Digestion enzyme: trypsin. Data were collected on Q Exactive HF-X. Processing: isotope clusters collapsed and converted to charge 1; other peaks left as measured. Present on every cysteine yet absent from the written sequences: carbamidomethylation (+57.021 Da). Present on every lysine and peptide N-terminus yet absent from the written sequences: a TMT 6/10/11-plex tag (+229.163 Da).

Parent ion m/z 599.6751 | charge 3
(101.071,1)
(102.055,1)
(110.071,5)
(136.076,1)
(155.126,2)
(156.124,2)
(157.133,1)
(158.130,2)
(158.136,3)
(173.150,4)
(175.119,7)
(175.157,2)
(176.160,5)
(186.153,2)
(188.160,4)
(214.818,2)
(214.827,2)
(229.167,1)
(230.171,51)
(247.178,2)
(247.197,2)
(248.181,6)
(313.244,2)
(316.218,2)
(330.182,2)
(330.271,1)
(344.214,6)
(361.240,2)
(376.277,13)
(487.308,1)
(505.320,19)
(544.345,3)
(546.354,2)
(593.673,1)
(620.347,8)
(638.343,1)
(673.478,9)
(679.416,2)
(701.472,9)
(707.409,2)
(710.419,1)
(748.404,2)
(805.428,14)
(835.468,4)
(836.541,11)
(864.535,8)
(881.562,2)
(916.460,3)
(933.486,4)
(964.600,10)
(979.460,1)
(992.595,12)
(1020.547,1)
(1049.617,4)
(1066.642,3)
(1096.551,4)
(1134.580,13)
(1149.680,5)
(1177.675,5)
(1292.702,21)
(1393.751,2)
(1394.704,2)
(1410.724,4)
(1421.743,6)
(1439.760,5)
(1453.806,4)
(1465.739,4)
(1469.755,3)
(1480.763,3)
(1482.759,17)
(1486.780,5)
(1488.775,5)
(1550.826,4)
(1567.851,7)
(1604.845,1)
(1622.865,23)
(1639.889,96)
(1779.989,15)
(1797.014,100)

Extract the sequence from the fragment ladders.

The precursor ion (m/z 599.6751, charge 3+) has a neutral mass of 1796.003 Da.

y series | from C-terminus | start H2O + H+ (19.018):
y1 376.277: +357.259 = K(+229.16)
y2 505.320: +129.043 = E
y3 620.347: +115.027 = D
y4 748.404: +128.057 = Q
y5 805.428: +57.024 = G
y6 933.486: +128.058 = Q
y7 1096.551: +163.065 = Y
y8 1453.806: +357.255 = K(+229.16)
Last y ion to MH+: 343.20 = N with the terminal +229.16

b ladder from the N-terminus, baseline proton = 1.007:
b1 344.214: +343.207 = N with the terminal +229.16
b2 701.472: +357.258 = K(+229.16)
b3 864.535: +163.063 = Y
b4 992.595: +128.060 = Q
b5 1049.617: +57.022 = G
b6 1177.675: +128.058 = Q
b7 1292.702: +115.027 = D
b8 1421.743: +129.041 = E
Beyond the last b ion, up to the whole peptide (MH+, less water): 357.26 = K(+229.16)

The matched peptide reads NKYQGQDEK and has a calculated mass of 1796.004 Da.

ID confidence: 99%
Fragment annotation: precursor (1797.014) | cleaved tag (230.171) | b(7) (1292.702) | y(2) (505.320) | y(5) (805.428) | y(1) (376.277) | b(4) (992.595) | a(3) (836.541) | a(4) (964.600) | a(2) (673.478) | b(2) (701.472) | b(3) (864.535) | y(3) (620.347) | b(1) (344.214) | b(8) (1421.743) | a(6) (1149.680) | b(6) (1177.675) | y(7) (1096.551) | b(5) (1049.617) | y(8) (1453.806) | y(6) (933.486) | y(6)-NH3 (916.460) | y(4) (748.404) | a(1) (316.218) | a(8) (1393.751) | y(2)-H2O (487.308) | precursor-H2O 3+ (593.673) | imm(Y) (136.076) | b(7)-NH3 2+ (638.343) | imm(E) (102.055) | imm(Q) (101.071)